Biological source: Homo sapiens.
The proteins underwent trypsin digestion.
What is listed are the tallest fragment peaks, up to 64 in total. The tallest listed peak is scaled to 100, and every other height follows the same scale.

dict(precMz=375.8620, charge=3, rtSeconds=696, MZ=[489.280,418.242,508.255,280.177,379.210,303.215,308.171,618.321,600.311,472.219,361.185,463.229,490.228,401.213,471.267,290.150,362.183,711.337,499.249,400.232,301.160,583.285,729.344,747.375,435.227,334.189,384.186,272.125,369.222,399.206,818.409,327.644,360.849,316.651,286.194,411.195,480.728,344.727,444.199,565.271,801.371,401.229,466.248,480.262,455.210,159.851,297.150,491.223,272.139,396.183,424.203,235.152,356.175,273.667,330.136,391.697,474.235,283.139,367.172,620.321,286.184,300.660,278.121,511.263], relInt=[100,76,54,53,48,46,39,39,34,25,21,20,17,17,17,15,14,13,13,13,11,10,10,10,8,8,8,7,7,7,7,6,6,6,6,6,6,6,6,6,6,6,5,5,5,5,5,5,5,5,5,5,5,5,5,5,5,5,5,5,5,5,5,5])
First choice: [Carbamidomethyl]-HIAEEADRK
Assignment confidence: likely
Close rivals: H[Carbamidomethyl]IAEEADRK, unlikely
Positional isomers that this scan does not fully resolve.
Observed mass: 1124.564 Da
Labelled peaks for the leading candidate:
489.28	y4
418.24	y3
508.26	b4
280.18	a2
379.21	b3
303.22	y2
308.17	b2
618.32	y5
600.31	y5-H2O
472.22	int(EADR)
490.23	b8^2+
401.21	y3-NH3
471.27	y4-H2O
400.23	y3-H2O
747.38	y6
818.41	y7
801.37	y7-NH3
466.25	y8^2+
286.18	y2-NH3
300.66	y5-H2O^2+